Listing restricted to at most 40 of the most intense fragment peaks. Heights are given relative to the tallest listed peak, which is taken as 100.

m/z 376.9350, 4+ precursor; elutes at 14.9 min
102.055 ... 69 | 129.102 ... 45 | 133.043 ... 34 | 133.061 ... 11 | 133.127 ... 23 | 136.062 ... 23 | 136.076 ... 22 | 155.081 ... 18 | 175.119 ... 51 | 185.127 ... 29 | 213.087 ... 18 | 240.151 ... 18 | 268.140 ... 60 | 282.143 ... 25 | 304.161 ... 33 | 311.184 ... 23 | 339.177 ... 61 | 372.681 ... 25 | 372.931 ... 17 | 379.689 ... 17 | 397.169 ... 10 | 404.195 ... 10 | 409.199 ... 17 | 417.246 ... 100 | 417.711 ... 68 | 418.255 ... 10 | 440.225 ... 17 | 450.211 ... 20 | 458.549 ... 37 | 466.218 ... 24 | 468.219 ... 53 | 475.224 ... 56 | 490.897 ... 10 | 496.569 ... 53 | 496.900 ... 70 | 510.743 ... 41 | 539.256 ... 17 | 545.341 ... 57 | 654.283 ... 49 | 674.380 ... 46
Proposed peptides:
  QRAEADC[+57.0215]EKLER (confidence 0.99)
PTMs: carbamidomethylation on C7 | Elemental formula: C59H101N21O23S | Calculated monoisotopic mass: 1503.7100 Da | Intensity explained: 63% | Bond coverage: 8 of 11 | Source protein: Rac GTPase-activating protein 1 (RACGAP1, Q9H0H5) | Location: 87-98 | Protein's organism: Homo sapiens | Measured neutral mass: 1503.711 Da | Order taken from the database: Q1-E4
Interpreted peaks:
102.055 ... 69 "Imm-E" | 129.102 ... 45 "?" | 133.043 ... 34 "Imm-C(cam)" | 133.061 ... 11 "?" | 133.127 ... 23 "?" | 136.062 ... 23 "?" | 136.076 ... 22 "?" | 155.081 ... 18 "?" | 175.119 ... 51 "y1" | 185.127 ... 29 "?" | 213.087 ... 18 "?" | 240.151 ... 18 "?" | 268.140 ... 60 "b2-NH3" | 282.143 ... 25 "?" | 304.161 ... 33 "y2" | 311.184 ... 23 "?" | 339.177 ... 61 "b3-NH3" | 372.681 ... 25 "prec-NH3^4" | 372.931 ... 17 "prec-NH3^4 M+1" | 379.689 ... 17 "?" | 397.169 ... 10 "?" | 404.195 ... 10 "?" | 409.199 ... 17 "y6-NH3^2" | 417.246 ... 100 "y3" | 417.711 ... 68 "y6^2" | 418.255 ... 10 "?" | 440.225 ... 17 "?" | 450.211 ... 20 "?" | 458.549 ... 37 "?" | 466.218 ... 24 "y7-H2O^2" | 468.219 ... 53 "b4-NH3" | 475.224 ... 56 "y7^2" | 490.897 ... 10 "?" | 496.569 ... 53 "?" | 496.900 ... 70 "?" | 510.743 ... 41 "y8^2" | 539.256 ... 17 "b5-NH3" | 545.341 ... 57 "y4" | 654.283 ... 49 "b6-NH3" | 674.380 ... 46 "y5"

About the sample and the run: The sample was sourced from Homo sapiens. The sample: extract: whole proteome; method: triplex SILAC (light/medium/heavy), basic reversed-phase fractionation, Q Exactive; silac mix: light lenalidomide 1 uM, medium lenalidomide 10 uM, heavy DMSO; fraction: 04. The proteins had been digested by trypsin. Fragmentation was done with HCD.